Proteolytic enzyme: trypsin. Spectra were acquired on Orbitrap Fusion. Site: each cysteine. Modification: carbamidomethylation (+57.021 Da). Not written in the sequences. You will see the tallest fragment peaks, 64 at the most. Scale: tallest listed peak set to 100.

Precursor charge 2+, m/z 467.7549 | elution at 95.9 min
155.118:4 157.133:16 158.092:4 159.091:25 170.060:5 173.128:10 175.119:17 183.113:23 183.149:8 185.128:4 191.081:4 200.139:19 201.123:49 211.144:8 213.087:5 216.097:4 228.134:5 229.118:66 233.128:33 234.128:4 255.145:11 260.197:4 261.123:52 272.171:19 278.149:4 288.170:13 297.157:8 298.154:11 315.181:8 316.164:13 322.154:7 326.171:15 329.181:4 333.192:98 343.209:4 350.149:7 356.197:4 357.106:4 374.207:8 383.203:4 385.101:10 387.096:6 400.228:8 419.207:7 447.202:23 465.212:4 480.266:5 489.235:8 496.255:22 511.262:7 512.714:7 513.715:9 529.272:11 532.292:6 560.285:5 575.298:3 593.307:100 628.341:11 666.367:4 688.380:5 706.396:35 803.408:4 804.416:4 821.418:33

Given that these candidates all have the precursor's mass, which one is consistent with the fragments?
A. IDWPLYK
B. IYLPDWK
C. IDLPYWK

Option C, IDLPYWK. Ion matches (b and y): 3 for A, 2 for B and 7 for C.

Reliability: 99%
Marked peaks: 159.09: imm(W), 183.15: internal LP-CO, 201.12: a2, 211.14: internal LP, 229.12: b2, 233.13: internal PY-CO, 261.12: internal PY, 297.16: y4++, 315.18: y2-H2O, 316.16: y2-NH3, 322.15: internal YW-CO, 326.17: internal DLP, 333.19: y2, 350.15: internal YW, 374.21: internal LPY, 447.20: internal PYW, 489.24: internal DLPY, 496.26: y3, 560.29: internal LPYW, 575.30: y4-H2O, 593.31: y4, 706.40: y5, 803.41: y6-H2O, 821.42: y6